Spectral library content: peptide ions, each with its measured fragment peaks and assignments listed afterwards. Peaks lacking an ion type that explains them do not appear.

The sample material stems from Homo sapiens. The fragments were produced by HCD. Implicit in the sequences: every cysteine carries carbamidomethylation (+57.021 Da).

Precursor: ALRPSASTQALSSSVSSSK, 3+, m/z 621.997
101.072 (30) imm. Q
129.103 (91) y1-18
130.087 (20) y1-17
147.113 (39) y1
157.134 (13) a2
173.129 (11) LS-28 internal
185.093 (10) PS internal
185.129 (7) b2
201.123 (11) LS internal
212.103 (15) TQ-18 internal
230.114 (12) TQ internal
321.177 (11) y3
341.230 (15) b3
383.716 (12) b8-18^2
408.210 (26) y4
447.743 (18) b9-18^2
456.749 (20) b9^2
489.264 (15) y5-18
492.268 (28) b10^2
594.311 (21) y6
596.353 (22) b6
665.373 (13) b7-18
681.343 (39) y7
683.386 (33) b7
766.423 (11) b8-18
768.374 (100) y8
784.430 (20) b8
881.461 (30) y9
912.490 (15) b9
952.498 (23) y10
955.532 (16) a10
983.526 (40) b10
Conf.: 99%

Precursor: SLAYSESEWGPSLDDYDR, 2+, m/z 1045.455
136.075 (10) imm. Y
173.129 (22) a2
175.119 (20) y1
201.123 (22) b2
272.160 (36) b3
453.205 (10) y3
568.237 (25) y4
683.260 (9) y5
980.423 (53) y8
1037.454 (100) y9
1223.537 (49) y10
1439.604 (28) y12
Conf.: 99%

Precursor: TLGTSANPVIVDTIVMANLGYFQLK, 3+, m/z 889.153
120.082 (24) imm. F
129.103 (14) y1-18
136.077 (13) imm. Y
147.114 (19) y1
187.146 (60) a2
197.130 (11) b2-18
215.141 (30) b2
228.136 (11) NL internal
260.199 (21) y2
276.136 (17) FQ internal
317.129 (11) MAN internal
328.192 (11) IVD internal
370.248 (11) y3-18
371.231 (12) y3-17
388.258 (18) y3
524.312 (14) PVIVD internal
535.328 (40) y4
627.318 (21) b7-18
628.305 (17) b7-17
645.325 (22) b7
698.393 (27) y5
755.414 (100) y6
823.438 (15) b9-18
841.446 (23) b9
868.493 (35) y7
936.521 (19) b10-18
954.532 (38) b10
982.543 (50) y8
1036.570 (12) b11-17
1168.623 (15) b12
1184.622 (56) y10
1251.668 (34) b13-18
1269.679 (16) b13
1283.693 (48) y11
Conf.: 99%